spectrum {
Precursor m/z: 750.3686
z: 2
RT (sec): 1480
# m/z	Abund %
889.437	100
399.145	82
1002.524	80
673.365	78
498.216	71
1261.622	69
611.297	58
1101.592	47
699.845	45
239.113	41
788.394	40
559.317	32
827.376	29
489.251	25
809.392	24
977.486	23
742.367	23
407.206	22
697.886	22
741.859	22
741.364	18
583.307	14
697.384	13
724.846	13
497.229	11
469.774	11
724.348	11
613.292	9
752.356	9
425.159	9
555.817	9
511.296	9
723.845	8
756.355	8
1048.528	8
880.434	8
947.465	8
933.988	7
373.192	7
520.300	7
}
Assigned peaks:
ion	m/z
y5+	559.317
y6+ +N	673.365
y7+ +D	788.394
y8+ +T	889.437
y9+ +I	1002.524
y10+ +V	1101.592
y11+ +C[+57.0215]	1261.622
y12++ +H	699.845
b2+ +TH	239.113
b3+ +C[+57.0215]	399.145
b4+ +V	498.216
b5+ +I	611.297
b7+ +TD	827.376
a5+	583.307
prec-H2O++	741.364
prec-NH3++	741.859
internal-C[+57.0215]VI	373.192
prec-NH3++ M+1	742.367
Putative IDs:
  THC[+57.0215]VITDNPSSIR - 0.99
Mods: carbamidomethylation on C3; Molecular formula: C61H102N20O22S; Calculated monoisotopic mass: 1498.7198 Da; Error: +1.9 ppm; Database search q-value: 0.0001; Order not shown by the fragments: P9-R13

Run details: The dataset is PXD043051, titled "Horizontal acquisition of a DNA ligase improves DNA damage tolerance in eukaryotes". The sample analysed here came from Adineta vaga. The protease used was trypsin. Data acquired on timsTOF Pro.